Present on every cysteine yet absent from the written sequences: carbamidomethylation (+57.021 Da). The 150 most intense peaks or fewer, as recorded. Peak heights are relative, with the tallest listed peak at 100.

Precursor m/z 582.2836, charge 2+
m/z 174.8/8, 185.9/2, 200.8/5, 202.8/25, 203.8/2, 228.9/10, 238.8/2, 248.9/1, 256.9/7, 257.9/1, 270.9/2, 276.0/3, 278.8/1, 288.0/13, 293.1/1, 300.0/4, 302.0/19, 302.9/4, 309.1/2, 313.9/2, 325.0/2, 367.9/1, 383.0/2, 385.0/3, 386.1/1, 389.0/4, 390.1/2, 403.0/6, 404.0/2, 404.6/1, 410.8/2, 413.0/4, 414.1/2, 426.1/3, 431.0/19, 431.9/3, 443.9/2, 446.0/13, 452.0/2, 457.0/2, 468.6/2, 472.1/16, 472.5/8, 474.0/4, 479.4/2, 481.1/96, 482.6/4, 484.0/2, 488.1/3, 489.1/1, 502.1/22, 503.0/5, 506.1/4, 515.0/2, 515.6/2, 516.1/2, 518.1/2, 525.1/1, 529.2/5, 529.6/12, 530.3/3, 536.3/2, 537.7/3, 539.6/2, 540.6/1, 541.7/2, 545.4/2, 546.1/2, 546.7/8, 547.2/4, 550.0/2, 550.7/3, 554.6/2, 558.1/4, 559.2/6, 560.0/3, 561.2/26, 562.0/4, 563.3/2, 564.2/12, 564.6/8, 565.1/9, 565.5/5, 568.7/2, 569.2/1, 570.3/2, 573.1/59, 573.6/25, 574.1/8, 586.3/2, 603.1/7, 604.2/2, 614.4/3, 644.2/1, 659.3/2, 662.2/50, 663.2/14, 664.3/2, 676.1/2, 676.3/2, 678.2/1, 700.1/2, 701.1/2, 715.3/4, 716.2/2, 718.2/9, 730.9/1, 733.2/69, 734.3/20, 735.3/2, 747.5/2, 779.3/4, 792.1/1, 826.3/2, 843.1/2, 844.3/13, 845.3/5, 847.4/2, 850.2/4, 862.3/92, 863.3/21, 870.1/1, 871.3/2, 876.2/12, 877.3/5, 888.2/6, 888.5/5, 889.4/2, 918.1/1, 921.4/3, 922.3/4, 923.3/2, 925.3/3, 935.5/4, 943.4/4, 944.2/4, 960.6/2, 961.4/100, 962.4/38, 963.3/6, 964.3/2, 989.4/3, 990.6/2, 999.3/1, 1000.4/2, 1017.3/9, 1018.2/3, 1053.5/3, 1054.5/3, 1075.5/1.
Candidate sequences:
1. AMVEATDGLEK, probability 0.99
Modifications: none; Chemical formula: C48H82N12O19S; Error: -1.2 ppm; Matched intensity: 67%; Bond coverage: 9 of 10; Measured neutral mass: 1162.553 Da
Interpreted peaks:
- a2, 174.8
- b2, 202.8
- y2, 276.0
- b3, 302.0
- y3, 389.0
- a4, 403.0
- b4-H2O, 413.0
- b4, 431.0
- b4 isotope, 431.9
- y4, 446.0
- y9-H2O++, 472.1
- y9++, 481.1
- b5-H2O, 484.0
- b5, 502.1
- b5 isotope, 503.0
- y5, 561.2
- y5 isotope, 562.0
- parent-H2O++, 573.1
- b6, 603.1
- b6 isotope, 604.2
- y6, 662.2
- y6 isotope, 663.2
- b7, 718.2
- y7, 733.2
- y7 isotope, 734.3
- y8-H2O, 844.3
- y8, 862.3
- y8 isotope, 863.3
- b9, 888.2
- y9-H2O, 943.4
- y9, 961.4
- y9 isotope, 962.4
- b10, 1017.3
- b10 isotope, 1018.2

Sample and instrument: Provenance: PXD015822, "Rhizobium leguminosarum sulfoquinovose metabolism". Sample from Rhizobium cf. leguminosarum. Sample details: material: whole cell lysate; treatment: sulfoquinovose. The enzyme used for digestion was trypsin. Spectra from LTQ Orbitrap Elite, fragmentation method CID. Fragments were measured at unit resolution, so match them within 0.5 m/z.